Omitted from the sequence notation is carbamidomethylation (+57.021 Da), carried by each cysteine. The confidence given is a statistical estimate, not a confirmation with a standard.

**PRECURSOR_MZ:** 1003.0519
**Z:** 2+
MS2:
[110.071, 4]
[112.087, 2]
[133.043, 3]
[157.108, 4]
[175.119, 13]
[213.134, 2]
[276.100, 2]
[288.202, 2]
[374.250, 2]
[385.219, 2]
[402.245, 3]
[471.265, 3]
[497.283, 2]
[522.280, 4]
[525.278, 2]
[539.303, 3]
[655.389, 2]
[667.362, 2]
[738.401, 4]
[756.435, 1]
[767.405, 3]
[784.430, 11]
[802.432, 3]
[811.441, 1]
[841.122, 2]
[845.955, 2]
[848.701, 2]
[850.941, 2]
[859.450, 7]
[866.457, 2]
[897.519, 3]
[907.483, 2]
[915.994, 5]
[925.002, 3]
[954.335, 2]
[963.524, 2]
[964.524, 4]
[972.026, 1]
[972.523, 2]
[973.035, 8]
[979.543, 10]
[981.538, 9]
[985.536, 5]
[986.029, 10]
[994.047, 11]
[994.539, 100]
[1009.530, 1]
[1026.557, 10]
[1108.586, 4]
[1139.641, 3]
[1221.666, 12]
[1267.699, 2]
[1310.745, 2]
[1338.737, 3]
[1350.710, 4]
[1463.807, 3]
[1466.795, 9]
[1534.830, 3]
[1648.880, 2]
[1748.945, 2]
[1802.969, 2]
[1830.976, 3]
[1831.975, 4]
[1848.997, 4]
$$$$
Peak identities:
m/z 110.071: imm. H
m/z 112.087: imm. R-NH3
m/z 157.108: y1-H2O
m/z 175.119: y1
m/z 288.202: y2
m/z 385.219: y3-NH3
m/z 402.245: y3
m/z 471.265: b4
m/z 522.280: y4-NH3
m/z 525.278: b5-NH3
m/z 539.303: y4
m/z 655.389: b6
m/z 667.362: y5
m/z 738.401: y6
m/z 756.435: a7
m/z 767.405: b7-NH3
m/z 784.430: b7
m/z 802.432: b14++
m/z 850.941: b15-NH3++
m/z 859.450: b15++
m/z 866.457: y7
m/z 897.519: b8
m/z 907.483: b16-NH3++
m/z 915.994: b16++
m/z 925.002: y16++
m/z 979.543: y8
m/z 994.047: p-H2O++
m/z 994.539: p-NH3++
m/z 1009.530: b9-NH3
m/z 1026.557: b9
m/z 1108.586: y9
m/z 1139.641: b10
m/z 1221.666: y10
m/z 1267.699: b11
m/z 1310.745: a12
m/z 1338.737: b12
m/z 1350.710: y11
m/z 1463.807: y12
m/z 1466.795: b13
m/z 1534.830: y13
m/z 1648.880: y14
m/z 1830.976: b16
m/z 1831.975: y16-NH3
m/z 1848.997: y16
Candidate: RTVNALEIELQAQHNLR
Match confidence: 99%
Mods: none; Elemental formula: C85H145N29O27; Theoretical neutral mass: 2004.0865 Da; Intensity explained: 82%; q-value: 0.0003; Neutral mass: 2004.089 Da; Residues the ladder does not order: T2-V3

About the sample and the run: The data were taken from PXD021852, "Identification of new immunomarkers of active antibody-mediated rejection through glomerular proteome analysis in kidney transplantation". Organism(s): Homo sapiens. Experimental condition: material: laser-microdissected glomeruli from FFPE kidney allograft biopsy. Enzyme: trypsin. Data acquired on Orbitrap Fusion Lumos.